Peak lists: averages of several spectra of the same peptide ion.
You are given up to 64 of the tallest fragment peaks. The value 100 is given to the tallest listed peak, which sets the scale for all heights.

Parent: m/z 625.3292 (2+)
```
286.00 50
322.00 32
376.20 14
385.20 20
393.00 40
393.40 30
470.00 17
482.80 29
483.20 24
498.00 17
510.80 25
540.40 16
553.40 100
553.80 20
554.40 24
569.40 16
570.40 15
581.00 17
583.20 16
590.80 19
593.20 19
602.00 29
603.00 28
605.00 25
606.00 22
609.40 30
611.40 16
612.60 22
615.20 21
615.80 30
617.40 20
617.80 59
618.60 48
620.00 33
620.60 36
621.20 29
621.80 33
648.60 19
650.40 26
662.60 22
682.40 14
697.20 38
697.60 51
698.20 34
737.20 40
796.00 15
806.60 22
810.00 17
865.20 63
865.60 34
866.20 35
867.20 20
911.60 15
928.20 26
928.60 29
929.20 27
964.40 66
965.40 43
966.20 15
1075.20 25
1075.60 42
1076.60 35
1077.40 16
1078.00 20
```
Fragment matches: 322.00 y2; 393.00 y3; 737.20 y6; 865.20 y7; 964.40 y8; 482.80 y8^2; 286.00 b2; 385.20 b3; 697.20 b6; 928.20 b8; 1075.60 b9; 965.40 y8 isotope; 1076.60 b9 isotope
Possible identities: {"VWVQLAC[Carbamidomethyl]AFR": 0.99}
PTMs: carbamidomethylation on C7
Formula: C58H88N16O13S
Matched intensity: 28%
Order not shown by the fragments: V1-W2, L5-A6

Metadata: Taxon: Danio rerio. Fragmentation mode: CID. Fragments were measured at unit resolution, so match them within 0.5 m/z.